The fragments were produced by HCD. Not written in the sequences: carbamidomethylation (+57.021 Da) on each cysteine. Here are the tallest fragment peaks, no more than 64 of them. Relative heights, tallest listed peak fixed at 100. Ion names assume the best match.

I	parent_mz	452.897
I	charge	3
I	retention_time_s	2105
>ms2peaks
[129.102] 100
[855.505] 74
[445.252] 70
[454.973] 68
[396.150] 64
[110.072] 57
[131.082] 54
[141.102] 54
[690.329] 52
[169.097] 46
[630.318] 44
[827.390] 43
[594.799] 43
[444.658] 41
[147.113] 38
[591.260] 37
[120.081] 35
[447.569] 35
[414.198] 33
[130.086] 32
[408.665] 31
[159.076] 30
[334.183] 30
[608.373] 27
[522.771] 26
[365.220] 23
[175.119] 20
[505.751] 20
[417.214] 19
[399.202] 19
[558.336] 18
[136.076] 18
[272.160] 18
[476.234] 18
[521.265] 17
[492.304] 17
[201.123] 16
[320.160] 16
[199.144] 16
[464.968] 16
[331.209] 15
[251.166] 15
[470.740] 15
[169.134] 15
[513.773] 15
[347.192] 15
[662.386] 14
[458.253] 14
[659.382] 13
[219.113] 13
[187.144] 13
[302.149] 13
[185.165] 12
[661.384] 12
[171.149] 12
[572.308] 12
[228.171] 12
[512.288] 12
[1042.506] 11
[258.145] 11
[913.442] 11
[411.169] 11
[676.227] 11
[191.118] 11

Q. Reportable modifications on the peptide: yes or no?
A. Nope.

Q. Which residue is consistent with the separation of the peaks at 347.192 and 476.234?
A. It works out to 129.042, which fits glutamate (E) (residue mass 129.043).

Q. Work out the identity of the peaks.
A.
H immonium	110.07
F immonium	120.08
y(1)-H2O	129.10
y(1)-NH3	130.09
a(2)	141.10
y(1)	147.11
b(2)	169.10
y(2)-H2O	258.15
int AFT-H2O	302.15
int AFT	320.16
b(6)++	334.18
y(3)	347.19
b(4)-H2O	399.20
y(7)++	414.20
b(4)	417.21
y(8)++	470.74
y(4)	476.23
b(9)++	505.75
b(5)-H2O	512.29
y(9)++	521.27
y(5)	591.26
y(10)++	594.80
y(11)++	630.32
y(6)	690.33
y(7)	827.39

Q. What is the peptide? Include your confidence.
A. PAFTIHVDEAEK [99%]